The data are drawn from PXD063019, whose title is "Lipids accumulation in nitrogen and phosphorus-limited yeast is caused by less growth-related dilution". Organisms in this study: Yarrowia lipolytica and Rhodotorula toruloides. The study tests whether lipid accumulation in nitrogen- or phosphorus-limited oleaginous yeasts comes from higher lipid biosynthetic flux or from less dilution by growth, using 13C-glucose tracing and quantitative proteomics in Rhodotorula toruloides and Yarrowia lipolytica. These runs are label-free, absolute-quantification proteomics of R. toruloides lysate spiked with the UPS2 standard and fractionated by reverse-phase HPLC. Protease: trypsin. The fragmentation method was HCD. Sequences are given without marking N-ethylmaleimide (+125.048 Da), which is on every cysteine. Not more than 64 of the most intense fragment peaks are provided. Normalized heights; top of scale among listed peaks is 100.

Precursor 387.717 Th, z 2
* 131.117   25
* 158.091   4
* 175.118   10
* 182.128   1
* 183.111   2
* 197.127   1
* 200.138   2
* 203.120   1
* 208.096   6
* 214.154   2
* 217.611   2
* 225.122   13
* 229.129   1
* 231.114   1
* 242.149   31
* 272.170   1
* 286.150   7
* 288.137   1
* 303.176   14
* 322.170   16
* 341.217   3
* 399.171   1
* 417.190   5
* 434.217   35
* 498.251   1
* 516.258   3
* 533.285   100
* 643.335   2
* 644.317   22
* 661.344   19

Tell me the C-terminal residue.
Arginine (R).

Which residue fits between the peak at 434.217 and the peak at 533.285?
The residue mass of valine (V) is 99.068, which matches the gap of 99.068.

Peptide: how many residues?
It has 7 residues.

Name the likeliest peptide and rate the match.
LQVMGAR (confident, 99%)

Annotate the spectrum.
y5	533.285
y4	434.217
b2	242.149
y6-NH3	644.317
y6	661.344
y3	303.176
b2-NH3	225.122
y1	175.118
y3-NH3	286.150
y4-NH3	417.190
y1-NH3	158.091
b3	341.217
y5-NH3	516.258
y4++	217.611
a2	214.154
y2-NH3	229.129
internal VMG	288.137
internal VM-CO	203.120
internal VM	231.114

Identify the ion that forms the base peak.
m/z 533.285 corresponds to y5, i.e. the last 5 residues (VMGAR), charge 1+.

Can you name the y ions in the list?
y1, y3, y4, y5 and y6.